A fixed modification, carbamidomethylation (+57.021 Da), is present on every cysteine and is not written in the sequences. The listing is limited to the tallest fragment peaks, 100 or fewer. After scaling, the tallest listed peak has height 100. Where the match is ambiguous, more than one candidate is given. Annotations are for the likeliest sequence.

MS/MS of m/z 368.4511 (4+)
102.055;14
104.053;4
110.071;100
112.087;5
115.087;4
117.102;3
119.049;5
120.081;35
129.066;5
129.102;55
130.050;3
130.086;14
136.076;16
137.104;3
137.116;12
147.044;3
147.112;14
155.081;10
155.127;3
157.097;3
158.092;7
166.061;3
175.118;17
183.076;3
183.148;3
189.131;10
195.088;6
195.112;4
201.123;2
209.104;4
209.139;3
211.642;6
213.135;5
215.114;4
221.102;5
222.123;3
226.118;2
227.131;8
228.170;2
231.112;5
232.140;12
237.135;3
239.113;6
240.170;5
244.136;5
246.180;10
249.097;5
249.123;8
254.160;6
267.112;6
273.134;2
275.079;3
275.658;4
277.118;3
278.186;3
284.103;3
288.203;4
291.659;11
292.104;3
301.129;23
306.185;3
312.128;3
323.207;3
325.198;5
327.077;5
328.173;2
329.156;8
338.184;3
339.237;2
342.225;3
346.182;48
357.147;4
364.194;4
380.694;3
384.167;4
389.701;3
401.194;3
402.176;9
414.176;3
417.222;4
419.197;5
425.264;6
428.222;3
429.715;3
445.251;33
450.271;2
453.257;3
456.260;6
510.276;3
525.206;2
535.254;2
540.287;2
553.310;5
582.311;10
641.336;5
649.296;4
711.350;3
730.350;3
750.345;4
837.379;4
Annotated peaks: y1 (175.118) | y2 (232.140) | y3 (346.182) | y4 (445.251) | y5 (582.311) | y5++ (291.659) | y6 (711.350) | y7++ (429.715) | b2++ (129.102) | y1-NH3 (158.092) | y2-NH3 (215.114) | y3-H2O (328.173) | y3-NH3 (329.156) | y4-NH3 (428.222) | b2-NH3 (240.170) | b3-NH3 (339.237) | precursor-NH3++++ (364.194) | int HV-CO (209.139) | int KV (228.170) | int HV (237.135) | int EF-CO (249.123) | int EF (277.118) | int FEH (414.176) | imm. E (102.055) | imm. H (110.071) | imm. R-NH3 (112.087) | imm. F (120.081)
Peptide matches:
  KKVQEFEHVNGR - 0.99
PTMs: none | Matched intensity: 52% | Species: Homo sapiens | Neutral mass: 1469.775 Da | Order not shown by the fragments: V3-E5

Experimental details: The sample analysed here came from Homo sapiens. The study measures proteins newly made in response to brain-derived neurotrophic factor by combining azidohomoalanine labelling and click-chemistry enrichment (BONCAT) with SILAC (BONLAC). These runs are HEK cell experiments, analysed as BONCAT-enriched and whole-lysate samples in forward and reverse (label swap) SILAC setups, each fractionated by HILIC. The sample: material: cultured cells; fraction: HILIC fraction 13. The digesting enzyme was trypsin. The method of fragmentation was HCD.